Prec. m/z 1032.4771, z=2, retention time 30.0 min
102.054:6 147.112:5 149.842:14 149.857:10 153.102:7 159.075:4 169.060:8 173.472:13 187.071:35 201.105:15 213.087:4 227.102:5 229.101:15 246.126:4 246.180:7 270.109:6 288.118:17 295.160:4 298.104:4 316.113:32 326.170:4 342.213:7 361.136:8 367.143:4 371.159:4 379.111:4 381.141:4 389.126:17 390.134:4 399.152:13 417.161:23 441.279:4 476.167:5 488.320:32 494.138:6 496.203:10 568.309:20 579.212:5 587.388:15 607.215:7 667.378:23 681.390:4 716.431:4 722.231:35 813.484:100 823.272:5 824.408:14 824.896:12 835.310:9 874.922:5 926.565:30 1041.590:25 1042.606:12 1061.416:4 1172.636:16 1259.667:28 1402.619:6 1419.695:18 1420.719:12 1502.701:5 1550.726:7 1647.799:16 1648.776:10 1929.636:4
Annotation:
m/z 147.112: y1 +K
m/z 246.180: y2 +V
m/z 488.320: y3 +K[+114.0429]
m/z 587.388: y4 +V
m/z 716.431: y5 +E
m/z 813.484: y6 +P
m/z 926.565: y7 +L
m/z 1041.590: y8 +D
m/z 1172.636: y9 +M
m/z 1259.667: y10 +S
m/z 1419.695: y11 +C[+57.0215]
m/z 1550.726: y12 +M
m/z 1647.799: y13 +P
m/z 824.408: y13 2+
m/z 874.922: y14 2+ +T
m/z 187.071: b2 +[+42.0106]-SG
m/z 316.113: b3 +E
m/z 417.161: b4 +T
m/z 169.060: b2-H2O
m/z 298.104: b3-H2O
m/z 399.152: b4-H2O
m/z 496.203: b5-H2O
m/z 102.054: a1
m/z 159.075: a2
m/z 288.118: a3
m/z 201.105: PM-CO internal
m/z 227.102: PE internal
m/z 229.101: PM internal
m/z 326.170: DLP internal
m/z 342.213: VK[+114.0429] internal
m/z 379.111: MC[+57.0215]S internal
m/z 441.279: VK[+114.0429]V internal
m/z 476.167: PMC[+57.0215]S internal
m/z 494.138: C[+57.0215]SMD internal
m/z 568.309: PEVK[+114.0429] internal
m/z 667.378: PEVK[+114.0429]V internal
m/z 722.231: PMC[+57.0215]SMD internal
Sequences that fit:
* [+42.0106]-SGETPMC[+57.0215]SMDLPEVK[+114.0429]VK	0.99
Modifications: acetylation on the N-terminus, carbamidomethylation on C7 and a diglycine remnant of ubiquitin on K15 | Monoisotopic mass: 2062.9373 Da | Precursor error: +1.1 ppm | Bonds covered: 15 of 16 | Source protein: Aquaporin-8 (Aqp8, A0A0X1KG59) | Protein positions: 2-18 | Protein's organism: Mus musculus

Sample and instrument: Species: Mus musculus. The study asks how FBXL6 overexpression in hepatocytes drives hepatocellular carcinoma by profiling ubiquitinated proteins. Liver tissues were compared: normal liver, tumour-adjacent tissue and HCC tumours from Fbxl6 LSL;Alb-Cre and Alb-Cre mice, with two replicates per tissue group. Sample details: material: liver tissue; health: hepatocellular carcinoma. The proteins had been digested by trypsin. Precursors were fragmented using HCD; instrument: Orbitrap Fusion.